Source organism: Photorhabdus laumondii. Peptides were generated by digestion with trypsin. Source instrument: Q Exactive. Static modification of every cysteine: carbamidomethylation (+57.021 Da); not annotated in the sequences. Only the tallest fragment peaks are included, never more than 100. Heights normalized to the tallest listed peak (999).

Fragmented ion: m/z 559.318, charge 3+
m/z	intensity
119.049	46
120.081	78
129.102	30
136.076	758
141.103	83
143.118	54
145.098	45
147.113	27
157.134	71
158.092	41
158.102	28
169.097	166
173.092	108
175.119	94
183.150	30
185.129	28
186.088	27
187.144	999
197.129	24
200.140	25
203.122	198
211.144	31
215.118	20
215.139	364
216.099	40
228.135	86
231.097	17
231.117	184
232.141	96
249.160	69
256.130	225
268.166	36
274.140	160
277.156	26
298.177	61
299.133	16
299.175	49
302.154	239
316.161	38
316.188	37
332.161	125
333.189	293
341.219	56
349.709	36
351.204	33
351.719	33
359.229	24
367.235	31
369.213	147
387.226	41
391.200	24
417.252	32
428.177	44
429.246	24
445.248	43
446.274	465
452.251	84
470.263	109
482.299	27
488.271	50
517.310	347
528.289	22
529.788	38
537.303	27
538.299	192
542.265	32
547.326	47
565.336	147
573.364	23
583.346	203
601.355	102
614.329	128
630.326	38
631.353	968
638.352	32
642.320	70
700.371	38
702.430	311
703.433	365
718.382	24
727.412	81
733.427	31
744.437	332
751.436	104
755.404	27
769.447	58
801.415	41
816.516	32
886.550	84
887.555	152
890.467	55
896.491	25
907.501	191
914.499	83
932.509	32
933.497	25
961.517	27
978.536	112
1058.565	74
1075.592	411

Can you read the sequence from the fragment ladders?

At charge 3+, a precursor m/z of 559.318 gives a neutral mass of 1674.932 Da.

y series, C-terminal residue first, counted from water plus a proton (19.018):
y1 175.119: +156.101 = R
y2 232.141: +57.022 = G
y3 333.189: +101.048 = T
y4 446.274: +113.085 = L/I
y5 517.310: +71.036 = A
y6 631.353: +114.043 = N
y7 744.437: +113.084 = L/I
y8 907.501: +163.064 = Y
y9 978.536: +71.035 = A
y10 1075.592: +97.056 = P
From the last y ion up to MH+: 600.35 = residues not identified by this step

Series: b; read from: N-terminus; start: a proton (1.007):
b2 215.139: +214.132 = a gap that could be L/I + T
b3 316.188: +101.049 = T
b4 387.226: +71.038 = A
b5 488.271: +101.045 = T
b6 601.355: +113.084 = L/I
b8 769.447: +168.092 = a gap that could be A + P
b9 932.509: +163.062 = Y

From these steps alone: <214.132>TATLPAYLNALTGR. L = Leu or Ile.

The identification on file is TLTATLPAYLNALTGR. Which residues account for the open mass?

Gap 214.132 -> TL (214.132)
Its calculated mass is 1674.930 Da, and the precursor gives 1674.932.

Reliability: 0.99
Ions assigned: 175.119 = y1 | 232.141 = y2 | 333.189 = y3 | 446.274 = y4 | 517.310 = y5 | 631.353 = y6 | 744.437 = y7 | 907.501 = y8 | 978.536 = y9 | 1075.592 = y10 | 538.299 = y10²⁺ | 215.139 = b2 | 316.188 = b3 | 387.226 = b4 | 488.271 = b5 | 601.355 = b6 | 769.447 = b8 | 932.509 = b9 | 158.092 = y1-NH3 | 316.161 = y3-NH3 | 429.246 = y4-NH3 | 614.329 = y6-NH3 | 727.412 = y7-NH3 | 890.467 = y8-NH3 | 445.248 = y8-H2O²⁺ | 961.517 = y9-NH3 | 1058.565 = y10-NH3 | 529.788 = y10-NH3²⁺ | 197.129 = b2-H2O | 298.177 = b3-H2O | 369.213 = b4-H2O | 470.263 = b5-H2O | 583.346 = b6-H2O | 751.436 = b8-H2O | 914.499 = b9-H2O | 187.144 = a2 | 359.229 = a4 | 573.364 = a6 | 141.103 = internal PA-CO | 145.098 = internal TA-CO | 157.134 = internal AL-CO | 169.097 = internal PA | 173.092 = internal TA | 183.150 = internal LP-CO | 185.129 = internal AL | 186.088 = internal NA | 200.140 = internal LN-CO | 211.144 = internal LP | 228.135 = internal LN | 249.160 = internal YL-CO | 256.130 = internal TAT-H2O | 274.140 = internal TAT | 277.156 = internal YL | 299.175 = internal LNA | 332.161 = internal PAY | 391.200 = internal YLN | 630.326 = internal PAYLNA | 136.076 = imm(Y) | 933.497 = b9 13C